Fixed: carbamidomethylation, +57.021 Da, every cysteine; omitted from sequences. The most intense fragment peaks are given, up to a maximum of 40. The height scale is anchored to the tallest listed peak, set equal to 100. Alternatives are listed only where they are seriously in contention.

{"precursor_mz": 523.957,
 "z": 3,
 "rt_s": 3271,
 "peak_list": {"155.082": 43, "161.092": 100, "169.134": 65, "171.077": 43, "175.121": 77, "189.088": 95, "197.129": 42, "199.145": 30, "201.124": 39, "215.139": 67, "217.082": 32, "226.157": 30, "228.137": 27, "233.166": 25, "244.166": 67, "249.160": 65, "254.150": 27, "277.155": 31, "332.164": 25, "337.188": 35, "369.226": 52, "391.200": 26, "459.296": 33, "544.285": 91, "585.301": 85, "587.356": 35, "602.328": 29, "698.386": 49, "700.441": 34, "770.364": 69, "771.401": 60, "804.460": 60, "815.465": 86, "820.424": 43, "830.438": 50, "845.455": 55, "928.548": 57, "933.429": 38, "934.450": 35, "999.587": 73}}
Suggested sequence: TSEGPVAIDIQSKPK 0.99
Calculated monoisotopic mass: 1568.8410 Da
Intensity explained: 34%
Cleavages seen: 8 of 14
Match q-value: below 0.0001
Precursor neutral mass: 1568.849 Da
Order not shown by the fragments: T1-S2, E3-V6, S12-K13, P14-K15
Peak identities: 161.092 is a2; 171.077 is b2-H2O; 189.088 is b2; 226.157 is y2-H2O; 244.166 is y2; 254.150 is internal-GPV; 459.296 is y4; 587.356 is y5; 700.441 is y6; 815.465 is y7; 928.548 is y8; 999.587 is y9

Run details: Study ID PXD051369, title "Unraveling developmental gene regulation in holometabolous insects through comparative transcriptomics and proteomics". Material from Bombyx mori was analysed. The enzyme used for digestion was trypsin. Spectra were recorded on Orbitrap Exploris 480 using HCD fragmentation.